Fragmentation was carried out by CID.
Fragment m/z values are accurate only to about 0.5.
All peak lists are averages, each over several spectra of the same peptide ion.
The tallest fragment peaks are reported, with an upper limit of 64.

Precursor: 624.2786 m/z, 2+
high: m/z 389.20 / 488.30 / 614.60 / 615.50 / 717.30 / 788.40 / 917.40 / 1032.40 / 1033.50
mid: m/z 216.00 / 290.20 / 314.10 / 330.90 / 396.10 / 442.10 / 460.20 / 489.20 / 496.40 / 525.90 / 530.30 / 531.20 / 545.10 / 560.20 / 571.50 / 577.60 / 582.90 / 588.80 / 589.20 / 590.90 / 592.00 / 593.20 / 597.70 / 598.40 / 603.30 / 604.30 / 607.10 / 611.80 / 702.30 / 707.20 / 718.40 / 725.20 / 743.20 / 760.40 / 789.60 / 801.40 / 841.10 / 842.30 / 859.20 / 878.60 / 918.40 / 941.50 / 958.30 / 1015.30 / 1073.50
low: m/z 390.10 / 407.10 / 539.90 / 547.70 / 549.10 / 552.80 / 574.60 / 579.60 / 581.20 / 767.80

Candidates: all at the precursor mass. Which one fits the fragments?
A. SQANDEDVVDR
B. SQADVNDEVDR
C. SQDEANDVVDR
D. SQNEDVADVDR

Chosen: C (SQDEANDVVDR). Matched b and y ions: 11 for A, 9 for B, 17 for C and 12 for D.

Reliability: 99%
Fragment annotation: 1032.40: y(9), 788.40: y(7), 1033.50: y(9) isotope, 615.50: parent-H2O++, 717.30: y(6), 389.20: y(3), 917.40: y(8), 488.30: y(4), 290.20: y(2), 603.30: y(5), 789.60: y(7) isotope, 216.00: b(2), 718.40: y(6) isotope, 460.20: b(4), 531.20: b(5), 442.10: b(4)-H2O, 604.30: y(5) isotope, 859.20: b(8), 958.30: b(9), 760.40: b(7), 842.30: b(8)-NH3, 1073.50: b(10), 918.40: y(8) isotope, 314.10: b(3)-NH3, 743.20: b(7)-NH3, 489.20: y(4) isotope, 390.10: y(3) isotope